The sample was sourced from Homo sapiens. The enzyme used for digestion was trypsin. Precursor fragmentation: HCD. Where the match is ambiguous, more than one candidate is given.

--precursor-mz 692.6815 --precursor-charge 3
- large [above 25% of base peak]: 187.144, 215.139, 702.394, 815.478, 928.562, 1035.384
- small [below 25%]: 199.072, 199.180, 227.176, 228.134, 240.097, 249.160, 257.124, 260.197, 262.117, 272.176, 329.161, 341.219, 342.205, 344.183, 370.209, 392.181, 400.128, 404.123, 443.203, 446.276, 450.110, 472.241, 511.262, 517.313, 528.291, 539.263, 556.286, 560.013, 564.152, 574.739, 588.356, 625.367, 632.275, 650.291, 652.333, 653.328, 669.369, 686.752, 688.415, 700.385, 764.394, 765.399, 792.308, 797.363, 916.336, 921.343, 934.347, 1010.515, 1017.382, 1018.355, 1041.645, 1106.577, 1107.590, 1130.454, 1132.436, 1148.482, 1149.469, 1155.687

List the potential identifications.
TIQ(deam)QC(cam)C(cam)ENILLNAAWLK, 95%

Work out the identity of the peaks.
260.197 y2; 446.276 y3; 517.313 y4; 588.356 y5; 702.394 y6; 815.478 y7; 928.562 y8; 1041.645 y9; 1155.687 y10; 215.139 b2; 344.183 b3; 472.241 b4; 632.275 b5; 792.308 b6; 921.343 b7; 1035.384 b8; 1148.482 b9; 1017.382 b8-18; 1018.355 b8-17; 1130.454 b9-18; 187.144 a2; 199.180 internal-IL-28; 227.176 internal-IL; 228.134 internal-NI; 257.124 internal-NAA; 329.161 internal-AAW; 341.219 internal-NIL; 370.209 internal-LNAA; 404.123 internal-C(cam)EN; 443.203 internal-NAAW; 450.110 internal-C(cam)C(cam)E; 564.152 internal-C(cam)C(cam)EN

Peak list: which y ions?
y2, y3, y4, y5, y6, y7, y8, y9 and y10.